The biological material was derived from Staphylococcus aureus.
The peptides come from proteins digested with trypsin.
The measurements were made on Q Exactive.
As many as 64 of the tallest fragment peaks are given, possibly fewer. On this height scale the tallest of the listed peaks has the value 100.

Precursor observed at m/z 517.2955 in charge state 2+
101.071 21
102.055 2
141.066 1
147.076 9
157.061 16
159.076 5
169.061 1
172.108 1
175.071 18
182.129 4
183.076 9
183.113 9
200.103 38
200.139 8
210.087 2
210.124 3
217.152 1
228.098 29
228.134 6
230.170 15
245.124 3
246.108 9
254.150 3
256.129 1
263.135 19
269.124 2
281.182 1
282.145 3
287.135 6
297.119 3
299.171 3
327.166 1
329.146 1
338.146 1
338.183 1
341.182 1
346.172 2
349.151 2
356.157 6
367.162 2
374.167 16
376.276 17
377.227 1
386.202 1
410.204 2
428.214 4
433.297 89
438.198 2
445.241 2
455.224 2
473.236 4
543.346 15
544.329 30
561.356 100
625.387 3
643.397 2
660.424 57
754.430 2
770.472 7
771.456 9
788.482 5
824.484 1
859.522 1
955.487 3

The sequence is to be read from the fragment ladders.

The neutral mass calculated from the precursor m/z 517.2955 and charge 2+ is 1032.576 Da.

Reading from the C-terminal end, the y series starts at water plus a proton (19.018):
y1 376.276: +357.258 = K(+229.16)
y2 433.297: +57.021 = G
y3 561.356: +128.059 = Q
y4 660.424: +99.068 = V
y5 788.482: +128.058 = Q
y6 859.522: +71.040 = A
The gap from the last y ion to the whole peptide (MH+) is 174.06, which corresponds to a gap consistent with S + S

b ions, from the N-terminus, starting at a proton (1.007):
b2 175.071: +174.064 = a gap consistent with S + S
b3 246.108: +71.037 = A
b4 374.167: +128.059 = Q
b5 473.236: +99.069 = V
From the end of the b ladder to the whole peptide (MH+, less water): 542.34 = a stretch that the mass alone does not identify

What the steps support is <gap 174.064>AQVQGK(+229.16); they leave the rest open.

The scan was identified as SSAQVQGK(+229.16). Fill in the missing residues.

174.064 Da is SS, whose residues add up to 174.064.
Calculated mass 1032.577 Da; observed 1032.576 Da.

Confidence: 0.99
Peak labels:
| m/z | ion |
|---|---|
| 376.276 | y1 |
| 433.297 | y2 |
| 561.356 | y3 |
| 660.424 | y4 |
| 788.482 | y5 |
| 859.522 | y6 |
| 175.071 | b2 |
| 246.108 | b3 |
| 374.167 | b4 |
| 473.236 | b5 |
| 543.346 | y3-H2O |
| 544.329 | y3-NH3 |
| 643.397 | y4-NH3 |
| 771.456 | y5-NH3 |
| 157.061 | b2-H2O |
| 228.098 | b3-H2O |
| 356.157 | b4-H2O |
| 455.224 | b5-H2O |
| 147.076 | a2 |
| 346.172 | a4 |
| 445.241 | a5 |
| 141.066 | int. SA-H2O |
| 159.076 | int. SA |
| 172.108 | int. AQ-CO |
| 200.103 | int. AQ |
| 200.139 | int. QV-CO |
| 228.134 | int. QV |
| 269.124 | int. SAQ-H2O |
| 287.135 | int. SAQ |
| 299.171 | int. AQV |
| 386.202 | int. SAQV |
| 101.071 | immonium Q |
| 230.170 | cleaved tag |